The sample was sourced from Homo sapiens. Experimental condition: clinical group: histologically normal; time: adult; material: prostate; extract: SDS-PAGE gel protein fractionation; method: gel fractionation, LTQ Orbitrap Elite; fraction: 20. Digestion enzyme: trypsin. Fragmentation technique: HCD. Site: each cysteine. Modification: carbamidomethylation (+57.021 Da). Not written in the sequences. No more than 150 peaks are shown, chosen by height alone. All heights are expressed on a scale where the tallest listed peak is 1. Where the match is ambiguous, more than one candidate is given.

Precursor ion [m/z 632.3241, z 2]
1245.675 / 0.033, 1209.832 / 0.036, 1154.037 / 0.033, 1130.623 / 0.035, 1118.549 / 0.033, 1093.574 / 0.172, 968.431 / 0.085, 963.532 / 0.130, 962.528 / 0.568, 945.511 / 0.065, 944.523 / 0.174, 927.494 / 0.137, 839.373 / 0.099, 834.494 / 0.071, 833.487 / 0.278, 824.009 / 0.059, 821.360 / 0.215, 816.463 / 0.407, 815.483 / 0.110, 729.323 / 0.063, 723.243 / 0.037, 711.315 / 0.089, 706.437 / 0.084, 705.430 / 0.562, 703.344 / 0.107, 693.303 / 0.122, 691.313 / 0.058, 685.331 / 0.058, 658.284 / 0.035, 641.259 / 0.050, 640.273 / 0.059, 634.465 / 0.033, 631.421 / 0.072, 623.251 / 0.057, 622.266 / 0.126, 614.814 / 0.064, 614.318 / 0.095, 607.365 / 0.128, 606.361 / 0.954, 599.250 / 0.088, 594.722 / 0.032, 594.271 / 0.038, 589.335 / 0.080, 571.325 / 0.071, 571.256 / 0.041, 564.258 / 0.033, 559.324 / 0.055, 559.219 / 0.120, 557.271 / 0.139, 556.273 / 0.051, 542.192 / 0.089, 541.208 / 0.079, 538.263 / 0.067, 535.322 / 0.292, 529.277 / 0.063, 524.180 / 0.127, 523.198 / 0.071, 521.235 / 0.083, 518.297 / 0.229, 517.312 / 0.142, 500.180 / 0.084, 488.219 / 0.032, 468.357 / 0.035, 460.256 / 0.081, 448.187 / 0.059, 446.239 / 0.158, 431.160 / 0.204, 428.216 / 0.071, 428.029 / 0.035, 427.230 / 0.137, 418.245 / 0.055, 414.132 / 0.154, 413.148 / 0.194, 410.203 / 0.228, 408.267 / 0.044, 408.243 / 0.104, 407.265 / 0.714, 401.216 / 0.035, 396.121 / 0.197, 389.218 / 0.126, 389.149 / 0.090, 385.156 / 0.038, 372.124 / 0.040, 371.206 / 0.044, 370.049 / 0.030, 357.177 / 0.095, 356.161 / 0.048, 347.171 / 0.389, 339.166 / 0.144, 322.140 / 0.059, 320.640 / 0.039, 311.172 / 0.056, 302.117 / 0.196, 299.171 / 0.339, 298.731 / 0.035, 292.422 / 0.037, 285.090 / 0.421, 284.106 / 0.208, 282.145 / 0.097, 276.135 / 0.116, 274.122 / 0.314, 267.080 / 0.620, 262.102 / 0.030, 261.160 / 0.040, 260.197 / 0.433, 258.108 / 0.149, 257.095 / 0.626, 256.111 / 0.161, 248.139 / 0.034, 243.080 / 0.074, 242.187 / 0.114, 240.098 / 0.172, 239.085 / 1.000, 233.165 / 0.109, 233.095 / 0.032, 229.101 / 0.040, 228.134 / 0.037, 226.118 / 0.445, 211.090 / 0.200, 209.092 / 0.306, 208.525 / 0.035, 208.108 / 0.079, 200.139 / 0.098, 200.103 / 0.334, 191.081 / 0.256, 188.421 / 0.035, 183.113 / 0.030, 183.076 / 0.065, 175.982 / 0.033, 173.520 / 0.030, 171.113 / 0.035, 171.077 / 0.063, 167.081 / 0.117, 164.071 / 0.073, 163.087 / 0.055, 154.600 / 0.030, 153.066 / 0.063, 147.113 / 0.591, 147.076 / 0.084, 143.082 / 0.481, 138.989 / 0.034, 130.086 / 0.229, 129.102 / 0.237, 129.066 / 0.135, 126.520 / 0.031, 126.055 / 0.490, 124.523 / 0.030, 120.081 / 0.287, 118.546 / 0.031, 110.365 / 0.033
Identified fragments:
120.081 → Imm-F
129.102 → y1-H2O
130.086 → y1-NH3
143.082 → a1
147.113 → y1
171.077 → b1
171.113 → internal-VA
200.103 → internal-AQ
200.139 → internal-QV-CO
228.134 → internal-QV
233.165 → internal-FL-CO
240.098 → internal-EQ-H2O
242.187 → y2-H2O
248.139 → internal-QF-CO
258.108 → internal-EQ
260.197 → y2
261.160 → internal-FL
274.122 → a2
276.135 → internal-QF
284.106 → b2-H2O
285.090 → b2-NH3
299.171 → internal-QVA
302.117 → b2
339.166 → internal-EQV-H2O
347.171 → internal-AQF
357.177 → internal-EQV
389.149 → internal-MEQ
389.218 → internal-QFL
407.265 → y3
408.267 → y3+i
413.148 → b3-H2O
414.132 → b3-NH3
427.230 → internal-QVAQ
428.216 → internal-EQVA
431.160 → b3
446.239 → internal-VAQF
460.256 → internal-AQFL
488.219 → internal-MEQV
517.312 → y4-H2O
518.297 → y4-NH3
535.322 → y4
541.208 → b4-H2O
542.192 → b4-NH3
559.219 → b4
589.335 → y5-NH3
606.361 → y5
607.365 → y5+i
640.273 → b5-H2O
641.259 → b5-NH3
658.284 → b5
705.430 → y6
706.437 → y6+i
711.315 → b6-H2O
729.323 → b6
816.463 → y7-NH3
833.487 → y7
834.494 → y7+i
839.373 → b7-H2O
944.523 → y8-H2O
945.511 → y8-NH3
962.528 → y8
963.532 → y8+i
1093.574 → y9
Peptide call: (+42.01)-QMEQVAQFLK, secure, 99%
Monoisotopic mass: 1262.6329 Da
Precursor error: +0.6 ppm
Taxon: Homo sapiens